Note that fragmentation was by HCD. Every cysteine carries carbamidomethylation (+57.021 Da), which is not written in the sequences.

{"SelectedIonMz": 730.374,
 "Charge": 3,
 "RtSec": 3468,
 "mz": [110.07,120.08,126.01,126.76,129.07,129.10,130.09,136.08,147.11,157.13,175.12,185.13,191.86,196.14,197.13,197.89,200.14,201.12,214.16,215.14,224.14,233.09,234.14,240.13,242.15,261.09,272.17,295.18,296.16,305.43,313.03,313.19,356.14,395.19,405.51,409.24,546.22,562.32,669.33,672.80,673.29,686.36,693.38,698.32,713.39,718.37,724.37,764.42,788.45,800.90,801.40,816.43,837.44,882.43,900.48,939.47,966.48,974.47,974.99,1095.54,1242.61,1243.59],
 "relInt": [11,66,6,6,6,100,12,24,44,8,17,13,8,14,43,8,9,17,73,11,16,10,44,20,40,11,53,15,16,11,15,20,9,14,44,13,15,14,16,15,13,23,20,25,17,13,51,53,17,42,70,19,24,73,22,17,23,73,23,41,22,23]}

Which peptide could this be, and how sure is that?
QLALYTEKFEEFQNTLSK 0.99

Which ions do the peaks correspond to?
{"147.11": "y_1", "234.14": "y_2", "562.32": "y_5", "837.44": "y_7", "966.48": "y_8", "1095.54": "y_9", "1242.61": "y_10", "800.90": "y_13++", "882.43": "y_14++", "974.47": "y_16++", "242.15": "b_2", "313.19": "b_3", "129.10": "y_1-H2O", "130.09": "y_1-NH3", "224.14": "b_2-H2O", "295.18": "b_3-H2O", "296.16": "b_3-NH3", "409.24": "b_4-NH3", "801.40": "b_7-H2O", "214.16": "a_2", "724.37": "p-H2O+++", "157.13": "int. LA-CO", "185.13": "int. LA", "197.13": "int. TL-H2O", "201.12": "int. LS", "215.14": "int. TL", "120.08": "imm(F)", "136.08": "imm(Y)"}